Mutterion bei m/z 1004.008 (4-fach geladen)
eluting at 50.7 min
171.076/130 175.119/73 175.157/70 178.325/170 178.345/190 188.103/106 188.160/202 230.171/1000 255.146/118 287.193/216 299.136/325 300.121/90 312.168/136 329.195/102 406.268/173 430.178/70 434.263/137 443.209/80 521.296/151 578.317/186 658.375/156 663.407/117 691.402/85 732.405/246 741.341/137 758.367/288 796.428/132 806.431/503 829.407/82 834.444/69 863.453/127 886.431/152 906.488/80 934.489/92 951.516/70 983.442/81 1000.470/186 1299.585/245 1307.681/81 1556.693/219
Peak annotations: 175.119 -> y1 +R, 329.195 -> y3 +GP, 758.367 -> y7, 829.407 -> y8 +A, 886.431 -> y9 +G, 1000.470 -> y10 +N, 1299.585 -> y13 +P[Oxidation]GE, 1556.693 -> y16 +P[Oxidation]GS, 287.193 -> b1 +[TMT6plex]-G, 434.263 -> b2 +F, 521.296 -> b3 +S, 578.317 -> b4 +G, 691.402 -> b5 +L, 806.431 -> b6 +D, 863.453 -> b7 +G, 934.489 -> b8 +A, 732.405 -> b11^2 +K[TMT6plex]GD, 796.428 -> b13^2 +AG, 255.146 -> y2-NH3, 312.168 -> y3-NH3, 443.209 -> y4-NH3, 741.341 -> y7-NH3, 983.442 -> y10-NH3, 406.268 -> a2, 663.407 -> a5, 906.488 -> a8, 171.076 -> internal P[Oxidation]G, 299.136 -> internal P[Oxidation]GQ, 300.121 -> internal GEP[Oxidation], 430.178 -> internal P[Oxidation]GQM, 230.171 -> intact tag
Interpretation: [TMT6plex]-GFSGLDGAK[TMT6plex]GDAGPAGPK[TMT6plex]GEP[Oxidation]GSP[Oxidation]GENGAP[Oxidation]GQMGPR
Match confidence: 70%

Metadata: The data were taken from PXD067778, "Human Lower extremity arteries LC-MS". The sample comes from Homo sapiens. Recorded for this sample: material: lower extremity artery. Digest: trypsin. These are HCD spectra acquired on TripleTOF 5600.